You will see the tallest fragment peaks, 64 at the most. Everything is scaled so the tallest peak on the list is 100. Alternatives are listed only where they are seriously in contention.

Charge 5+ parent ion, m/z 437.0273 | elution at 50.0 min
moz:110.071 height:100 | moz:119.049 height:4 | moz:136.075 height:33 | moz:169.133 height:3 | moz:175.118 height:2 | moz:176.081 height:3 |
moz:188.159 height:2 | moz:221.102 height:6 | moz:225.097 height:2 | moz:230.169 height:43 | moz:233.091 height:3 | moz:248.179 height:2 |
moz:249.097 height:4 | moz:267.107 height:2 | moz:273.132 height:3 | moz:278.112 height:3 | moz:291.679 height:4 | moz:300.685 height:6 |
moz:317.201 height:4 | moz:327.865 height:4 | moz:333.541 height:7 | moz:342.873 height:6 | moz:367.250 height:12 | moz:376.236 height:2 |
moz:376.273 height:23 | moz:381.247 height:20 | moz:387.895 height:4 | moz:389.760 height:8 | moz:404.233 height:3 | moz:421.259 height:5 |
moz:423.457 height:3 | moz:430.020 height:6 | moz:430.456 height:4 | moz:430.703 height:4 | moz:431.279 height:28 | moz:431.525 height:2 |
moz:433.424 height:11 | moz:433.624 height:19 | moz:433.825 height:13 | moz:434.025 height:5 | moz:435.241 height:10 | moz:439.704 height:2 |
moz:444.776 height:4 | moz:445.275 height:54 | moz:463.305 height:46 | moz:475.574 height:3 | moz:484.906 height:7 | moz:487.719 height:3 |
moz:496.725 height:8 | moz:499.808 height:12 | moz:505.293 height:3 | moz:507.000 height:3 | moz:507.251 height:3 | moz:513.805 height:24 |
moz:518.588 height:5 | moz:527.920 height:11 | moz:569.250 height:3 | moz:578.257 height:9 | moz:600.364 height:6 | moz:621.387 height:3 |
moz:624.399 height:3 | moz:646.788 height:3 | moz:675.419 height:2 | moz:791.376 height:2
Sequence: [TMT6plex]-SSK[TMT6plex]QHYNC[Methylthio]EHSK[TMT6plex]
Confidence: high
Calculated mass: 2180.1075 Da
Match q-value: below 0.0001
Observed mass: 2180.100 Da
Labelled peaks: y(1) = 376.273 | y(2) = 463.305 | y(3) = 600.364 | y(3) 2+ = 300.685 | y(5) 2+ = 439.704 | y(6) 2+ = 496.725 | y(7) 2+ = 578.257 | y(8) 2+ = 646.788 | y(8) 3+ = 431.525 | b(1) = 317.201 | b(2) = 404.233 | b(3) 2+ = 381.247 | b(4) 2+ = 445.275 | b(5) 2+ = 513.805 | b(5) 3+ = 342.873 | b(7) 3+ = 435.241 | b(8) 3+ = 484.906 | b(9) 2+ = 791.376 | b(9) 3+ = 527.920 | y(3)-H2O 2+ = 291.679 | y(5)-H2O 2+ = 430.703 | y(6)-H2O 2+ = 487.719 | y(7)-H2O 2+ = 569.250 | b(5)-NH3 2+ = 505.293 | a(2) = 376.236 | prec-H2O 5+ = 433.424 | prec-NH3 5+ = 433.624 | int(HS) = 225.097 | int(EH-H2O) = 249.097 | int(EH) = 267.107 | int(YN) = 278.112 | immonium H = 110.071 | immonium Y = 136.075 | whole tag = 230.169 | prec-NH3 5+ isotope = 433.825 | prec-NH3 5+ 2nd isotope = 434.025

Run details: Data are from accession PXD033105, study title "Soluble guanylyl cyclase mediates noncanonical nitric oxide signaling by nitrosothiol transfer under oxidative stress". Species in the dataset: Mus musculus and Rattus norvegicus. Digestion protease: trypsin. Spectra were acquired on Q Exactive HF.